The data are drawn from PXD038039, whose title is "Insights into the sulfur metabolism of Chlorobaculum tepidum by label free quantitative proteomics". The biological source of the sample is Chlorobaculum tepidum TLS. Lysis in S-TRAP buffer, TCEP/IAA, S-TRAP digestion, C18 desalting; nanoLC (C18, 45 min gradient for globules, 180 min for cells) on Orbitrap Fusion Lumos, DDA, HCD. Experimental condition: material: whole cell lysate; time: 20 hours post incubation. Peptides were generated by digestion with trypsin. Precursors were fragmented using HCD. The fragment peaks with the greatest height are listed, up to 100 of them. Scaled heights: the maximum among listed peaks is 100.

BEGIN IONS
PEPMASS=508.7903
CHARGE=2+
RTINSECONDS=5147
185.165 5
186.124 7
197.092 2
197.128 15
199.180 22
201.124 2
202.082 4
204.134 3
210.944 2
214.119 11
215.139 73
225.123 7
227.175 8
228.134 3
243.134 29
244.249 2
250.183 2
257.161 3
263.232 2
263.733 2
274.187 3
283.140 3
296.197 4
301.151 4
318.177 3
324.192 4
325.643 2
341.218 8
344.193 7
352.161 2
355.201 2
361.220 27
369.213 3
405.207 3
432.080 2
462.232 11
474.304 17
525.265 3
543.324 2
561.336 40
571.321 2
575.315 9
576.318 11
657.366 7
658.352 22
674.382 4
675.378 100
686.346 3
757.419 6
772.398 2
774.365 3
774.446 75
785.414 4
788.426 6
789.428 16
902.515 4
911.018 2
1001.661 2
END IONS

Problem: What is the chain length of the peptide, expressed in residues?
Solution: Residue count: 9.

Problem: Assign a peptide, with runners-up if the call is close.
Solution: ELVNSLSVR
Probability correct: 0.99
Also possible: none

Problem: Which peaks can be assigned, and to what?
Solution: VN-CO internal = 186.124; SL internal = 201.124; NS internal = 202.082; VN internal = 214.119; a2+ = 215.139; b2-H2O+ = 225.123; b2+ = 243.134; y2-NH3+ = 257.161; y2+ = 274.187; VNS-H2O internal = 283.140; VNS internal = 301.151; b3-H2O+ = 324.192; y3-NH3+ = 344.193; y3+ = 361.220; y4+ = 474.304; b5-H2O+ = 525.265; y5-H2O+ = 543.324; y5+ = 561.336; y6-H2O+ = 657.366; y6-NH3+ = 658.352; y6+ = 675.378; y7-NH3+ = 757.419; y7+ = 774.446
Likely co-fragmented peptide: IINVLGSNGK (2+), giving y2+ = 204.134; b2+ = 227.175; y3+ = 318.177; b3+ = 341.218; y4+ = 405.207; y5+ = 462.232; y6+ = 575.315; y7+ = 674.382; y8+ = 788.426